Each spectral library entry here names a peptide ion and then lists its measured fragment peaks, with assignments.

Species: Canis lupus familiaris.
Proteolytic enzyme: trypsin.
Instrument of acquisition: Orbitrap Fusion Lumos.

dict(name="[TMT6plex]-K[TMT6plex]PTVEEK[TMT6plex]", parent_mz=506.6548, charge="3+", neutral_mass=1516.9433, mass=np.array([155.126, 173.150, 181.097, 186.153, 188.160, 199.108, 222.158, 229.167, 230.170, 247.197, 279.719, 313.244, 330.270, 342.745, 351.202, 371.254, 376.276, 379.272, 393.269, 402.283, 404.318, 415.289, 427.218, 432.312, 442.803, 455.619, 462.233, 466.270, 487.310, 557.848, 559.434, 586.427, 587.429, 605.359, 616.353, 634.362, 659.909, 681.989, 702.369, 733.430, 776.413, 816.471, 834.478, 856.602, 859.517, 913.520, 931.530, 1013.644, 1122.447, 1134.672, 1142.683, 1160.695, 1191.694, 1203.702, 1205.697, 1207.721, 1209.712, 1288.789, 1300.482, 1345.819, 1359.826, 1362.837, 1473.937, 1499.941]), relInt=np.array([0.03, 0.10, 0.04, 0.07, 0.03, 0.05, 0.04, 0.03, 1.00, 0.12, 0.03, 0.05, 0.04, 0.05, 0.03, 0.04, 0.24, 0.09, 0.18, 0.05, 0.03, 0.03, 0.03, 0.18, 0.10, 0.04, 0.03, 0.08, 0.06, 0.05, 0.73, 0.04, 0.61, 0.03, 0.03, 0.38, 0.04, 0.04, 0.05, 0.22, 0.07, 0.04, 0.11, 0.20, 0.04, 0.06, 0.90, 0.05, 0.03, 0.06, 0.11, 0.15, 0.05, 0.07, 0.04, 0.19, 0.22, 0.21, 0.03, 0.15, 0.17, 0.89, 0.07, 0.17]), annotation=["", "", "int. PT-H2O", "", "", "int. PT", "", "", "cleaved tag", "", "", "", "", "b_2^2", "", "", "y_1", "", "b_3^2", "", "", "", "int. PTVE", "", "b_4^2", "", "", "y_6^2", "y_2-H2O", "", "a_1", "", "b_1", "", "y_3-H2O", "y_3", "", "", "", "y_4", "", "y_5-H2O", "y_5", "", "", "y_6-H2O", "y_6", "b_5", "", "", "b_6", "", "", "", "", "", "", "", "", "", "", "", "", ""])
Estimated confidence: almost certain

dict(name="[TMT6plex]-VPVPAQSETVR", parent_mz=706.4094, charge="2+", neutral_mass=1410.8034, mass=np.array([147.958, 147.967, 147.977, 147.986, 147.996, 169.133, 173.150, 175.119, 176.159, 186.153, 197.129, 230.170, 248.181, 274.188, 297.156, 301.244, 316.263, 329.239, 343.255, 375.236, 376.276, 384.190, 407.218, 426.292, 429.157, 444.233, 444.303, 472.298, 497.364, 513.231, 525.360, 558.390, 570.253, 586.385, 596.269, 608.249, 618.611, 626.410, 645.422, 673.417, 674.396, 682.334, 684.398, 688.435, 693.450, 695.336, 713.345, 764.428, 790.408, 821.512, 869.445, 887.459, 910.419, 986.527, 988.451, 1039.556, 1065.564, 1083.580, 1159.652, 1182.647, 1239.680, 1253.678, 1254.679, 1256.697]), relInt=np.array([0.02, 0.04, 0.05, 0.02, 0.01, 0.04, 0.05, 0.06, 0.02, 0.03, 0.02, 0.67, 0.02, 0.02, 0.08, 0.38, 0.02, 0.40, 0.05, 0.06, 0.02, 0.02, 0.02, 0.04, 0.02, 0.04, 0.02, 0.08, 0.02, 0.04, 0.12, 0.03, 0.02, 0.10, 0.02, 0.01, 0.02, 0.03, 0.04, 0.06, 0.02, 0.02, 0.02, 0.02, 0.02, 0.02, 0.02, 0.02, 0.02, 0.02, 0.02, 0.25, 0.01, 0.02, 0.02, 0.05, 0.03, 1.00, 0.02, 0.05, 0.02, 0.02, 0.06, 0.09]), annotation=["", "", "", "", "", "int. PV-CO", "", "y_1", "", "", "int. PV", "cleaved tag", "", "y_2", "int. PAQ", "a_1", "", "b_1", "", "y_3", "", "int. PAQS", "", "b_2", "", "y_8^2", "", "", "a_3", "int. PAQSE", "b_3", "", "", "", "", "", "", "", "", "", "", "", "", "", "b_5", "", "", "", "y_7", "b_6", "y_8-H2O", "y_8", "", "y_9", "", "", "y_10-H2O", "y_10", "", "", "", "", "", ""])
Estimated confidence: almost certain

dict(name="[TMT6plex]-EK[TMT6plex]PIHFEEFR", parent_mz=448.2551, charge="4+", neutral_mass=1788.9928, mass=np.array([103.051, 104.160, 104.778, 110.071, 120.081, 120.611, 120.757, 138.654, 141.850, 143.109, 157.472, 158.093, 162.215, 175.119, 181.948, 183.149, 187.125, 220.989, 226.600, 230.170, 234.122, 249.123, 257.140, 259.093, 259.108, 277.119, 284.176, 285.135, 290.239, 305.161, 306.185, 313.244, 322.188, 331.219, 340.564, 355.227, 359.214, 376.276, 377.239, 391.697, 432.705, 441.423, 451.230, 454.782, 463.307, 487.310, 510.346, 561.354, 562.267, 580.275, 620.916, 688.476, 716.472, 727.345, 743.500, 772.494, 813.526, 864.405, 880.563, 898.615, 926.610, 945.148, 1035.676, 1063.669]), relInt=np.array([0.02, 0.02, 0.02, 0.48, 0.35, 0.02, 0.02, 0.02, 0.02, 0.02, 0.02, 0.05, 0.02, 0.13, 0.02, 0.03, 0.02, 0.02, 0.03, 0.26, 0.03, 0.06, 0.03, 0.04, 0.03, 0.06, 0.03, 0.05, 0.03, 0.10, 0.02, 0.03, 0.33, 0.04, 0.05, 0.05, 0.06, 0.05, 0.05, 0.03, 0.03, 0.03, 0.17, 0.03, 0.08, 0.03, 0.04, 0.04, 0.07, 0.28, 0.03, 0.24, 0.47, 0.39, 0.06, 0.04, 0.17, 0.06, 0.04, 1.00, 0.63, 0.03, 0.16, 0.12]), annotation=["", "", "", "imm H", "imm F", "", "", "", "", "", "", "y_1-NH3", "", "y_1", "", "", "", "", "", "cleaved tag", "", "int. FE-CO", "int. HF-CO", "int. EE", "int. FE-H2O", "int. FE", "", "int. HF", "", "y_2-NH3", "", "", "y_2", "a_1", "", "b_5^3", "b_1", "", "", "", "y_6^2", "", "y_3", "", "", "", "", "", "y_4-H2O", "y_4", "", "a_2", "b_2", "y_5", "", "", "b_3", "y_6", "", "a_4", "b_4", "", "a_5", "b_5"])
Estimated confidence: almost certain